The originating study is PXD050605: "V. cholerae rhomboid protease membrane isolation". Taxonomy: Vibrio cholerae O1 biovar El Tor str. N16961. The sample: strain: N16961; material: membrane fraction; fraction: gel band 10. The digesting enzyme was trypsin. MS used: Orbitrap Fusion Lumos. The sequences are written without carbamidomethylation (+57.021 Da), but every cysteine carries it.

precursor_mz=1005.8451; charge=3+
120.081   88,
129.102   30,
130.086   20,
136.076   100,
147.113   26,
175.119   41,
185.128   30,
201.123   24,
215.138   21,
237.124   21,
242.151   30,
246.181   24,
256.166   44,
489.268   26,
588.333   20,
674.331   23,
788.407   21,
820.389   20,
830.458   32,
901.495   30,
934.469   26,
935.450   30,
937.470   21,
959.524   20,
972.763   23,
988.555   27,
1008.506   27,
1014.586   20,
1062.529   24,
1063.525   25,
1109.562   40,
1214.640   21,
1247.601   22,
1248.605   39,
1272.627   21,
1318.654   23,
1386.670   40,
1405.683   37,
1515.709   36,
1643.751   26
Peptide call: DSATGQFLGSIFYDVSLAELAELVNEVK
Certainty: probable, 90%
Next best: none found
Molecular formula: C136H211N31O46; Precursor error: +0.3 ppm; Cleavages seen: 8 of 27; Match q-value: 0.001; Observed mass: 3014.513 Da
Marked peaks:
136.076  imm Y
120.081  imm F
830.458  y7
901.495  y8
129.102  y1-H2O
489.268  y4
147.113  y1
246.181  y2
820.389  b8
1014.586  y9
130.086  y1-NH3
588.333  y5